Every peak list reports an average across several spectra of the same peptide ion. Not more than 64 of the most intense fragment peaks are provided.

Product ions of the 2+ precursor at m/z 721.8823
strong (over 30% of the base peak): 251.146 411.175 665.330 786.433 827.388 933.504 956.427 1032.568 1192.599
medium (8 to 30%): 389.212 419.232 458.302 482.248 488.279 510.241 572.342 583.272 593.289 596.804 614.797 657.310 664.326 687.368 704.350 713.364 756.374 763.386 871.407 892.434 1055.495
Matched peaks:
458.302  y4
572.342  y5
687.368  y6
786.433  y7
933.504  y8
1032.568  y9
1192.599  y10
596.804  y10^2
665.330  y11^2
251.146  b2
411.175  b3
510.241  b4
657.310  b5
756.374  b6
871.407  b7
482.248  a4
713.364  prec-NH3^2
Hits: {"LHC[+57.0215]VFVDNGLLR": "confident"}
Mods: carbamidomethylation on C3; Molecular formula: C64H103N19O17S; Explained intensity: 71%; Cleavages seen: 8 of 11; Residues the ladder does not order: G9-R12

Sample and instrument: Species of origin: Zea mays. Fragmentation mode: CID.